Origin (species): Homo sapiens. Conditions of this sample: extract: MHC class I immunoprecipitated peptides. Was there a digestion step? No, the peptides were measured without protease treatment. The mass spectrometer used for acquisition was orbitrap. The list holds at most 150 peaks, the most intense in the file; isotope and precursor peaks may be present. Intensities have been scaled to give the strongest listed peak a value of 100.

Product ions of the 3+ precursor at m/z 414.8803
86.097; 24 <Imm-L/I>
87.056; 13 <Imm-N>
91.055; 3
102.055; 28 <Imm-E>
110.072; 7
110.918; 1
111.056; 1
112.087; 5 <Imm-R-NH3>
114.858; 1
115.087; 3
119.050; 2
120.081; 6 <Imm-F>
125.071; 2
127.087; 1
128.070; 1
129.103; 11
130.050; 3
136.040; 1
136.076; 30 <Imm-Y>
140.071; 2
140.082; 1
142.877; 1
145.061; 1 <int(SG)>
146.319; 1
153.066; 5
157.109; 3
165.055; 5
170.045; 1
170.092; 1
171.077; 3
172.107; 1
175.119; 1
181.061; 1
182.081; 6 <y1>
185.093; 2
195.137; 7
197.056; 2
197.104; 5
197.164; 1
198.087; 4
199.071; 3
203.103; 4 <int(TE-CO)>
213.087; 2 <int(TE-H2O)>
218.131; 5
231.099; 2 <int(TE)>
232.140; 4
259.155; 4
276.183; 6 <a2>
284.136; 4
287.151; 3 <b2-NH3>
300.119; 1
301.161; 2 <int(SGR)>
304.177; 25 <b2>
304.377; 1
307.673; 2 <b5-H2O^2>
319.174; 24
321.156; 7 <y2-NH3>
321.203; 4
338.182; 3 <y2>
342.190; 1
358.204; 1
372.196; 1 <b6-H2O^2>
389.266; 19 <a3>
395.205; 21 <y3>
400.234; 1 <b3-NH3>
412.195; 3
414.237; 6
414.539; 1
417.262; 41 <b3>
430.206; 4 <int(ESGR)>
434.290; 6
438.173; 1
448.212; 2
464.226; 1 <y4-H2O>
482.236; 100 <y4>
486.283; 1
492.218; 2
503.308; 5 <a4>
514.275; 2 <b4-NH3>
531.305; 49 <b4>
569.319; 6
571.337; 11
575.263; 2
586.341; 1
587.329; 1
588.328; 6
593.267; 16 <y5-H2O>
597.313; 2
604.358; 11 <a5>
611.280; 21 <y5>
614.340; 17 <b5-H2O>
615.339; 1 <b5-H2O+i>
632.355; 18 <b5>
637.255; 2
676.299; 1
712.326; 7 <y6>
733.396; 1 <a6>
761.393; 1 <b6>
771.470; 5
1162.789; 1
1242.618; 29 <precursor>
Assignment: RFINTESGRY
Confidence in the match: 99%
PTMs: none
Chemical formula: C54H83N17O17
Calculated monoisotopic mass: 1241.6153 Da
Precursor error: +3.0 ppm
Bond coverage: 8 of 9
Organism: Homo sapiens
Neutral mass: 1241.619 Da